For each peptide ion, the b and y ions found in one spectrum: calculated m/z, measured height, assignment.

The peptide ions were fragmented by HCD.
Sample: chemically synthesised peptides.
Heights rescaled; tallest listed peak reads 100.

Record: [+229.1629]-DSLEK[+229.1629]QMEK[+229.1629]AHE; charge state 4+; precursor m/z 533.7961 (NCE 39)
(148.06;12) y1
(285.12;50) y2
(345.20;31) b1
(356.16;6) y3
(357.21;4) y4++
(432.23;36) b2
(516.31;51) b5++
(545.31;30) b3
(580.34;56) b6++
(593.01;100) b9+++
(616.69;74) b10+++
(645.86;15) b7++
(662.37;4) b11+++
(674.36;16) b4
(710.38;23) b8++
(713.41;12) y4
(729.91;6) y8++
(842.46;7) y5
(973.50;5) y6

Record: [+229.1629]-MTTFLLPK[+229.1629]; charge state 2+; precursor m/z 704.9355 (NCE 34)
(361.21;23) b1
(376.28;9) y1
(462.26;11) b2
(473.33;100) y2
(563.31;9) b3
(586.41;14) y3
(699.50;6) y4
(710.37;11) b4
(823.46;15) b5
(846.57;3) y5
(936.54;15) b6
(947.61;2) y6
(1048.66;3) y7

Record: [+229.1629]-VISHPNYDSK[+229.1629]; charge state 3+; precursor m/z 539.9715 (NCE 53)
(329.24;100) b1
(376.28;14) y1
(442.32;59) b2
(463.31;36) y2
(529.35;43) b3
(578.33;11) y3
(666.41;2) b4
(741.40;3) y4
(855.44;2) y5